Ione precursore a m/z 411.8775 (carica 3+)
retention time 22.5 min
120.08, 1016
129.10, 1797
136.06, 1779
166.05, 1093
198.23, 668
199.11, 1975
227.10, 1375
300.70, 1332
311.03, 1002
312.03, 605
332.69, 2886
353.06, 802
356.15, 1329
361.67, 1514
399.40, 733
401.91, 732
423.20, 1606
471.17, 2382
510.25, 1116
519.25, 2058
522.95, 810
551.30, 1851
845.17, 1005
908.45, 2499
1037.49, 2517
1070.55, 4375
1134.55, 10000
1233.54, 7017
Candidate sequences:
1) VPEEDLKRTM[+15.9949] 99%
Mods: oxidation on M10 | Chemical formula: C51H88N14O19S | Mass error: +2.9 ppm | Intensity explained: 66% | Backbone bonds with an ion: 7 of 9 | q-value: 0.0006
Annotated peaks:
  166.05 y1
  199.11 int PE-CO
  227.10 int PE
  300.70 y5-CH4SO++
  332.69 y5++
  356.15 int PEE
  423.20 y3
  471.17 int PEED
  510.25 y8-H2O++
  519.25 y8++
  551.30 y4
  908.45 y7
  1037.49 y8
  1070.55 y9-CH4SO
  1134.55 y9

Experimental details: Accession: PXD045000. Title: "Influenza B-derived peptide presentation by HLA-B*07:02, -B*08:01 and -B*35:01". Species sampled: Homo sapiens. Experimental condition: strain: C1R.B*35:01; material: B-lymphoblastoid cells; genotype: transfected with HLA-B*35:01; treatment: uninfected; extract: HLA class I peptides immunopurified with W6/32 antibody; fraction: pool 1. Protease digestion: not performed. MS used: Q Exactive.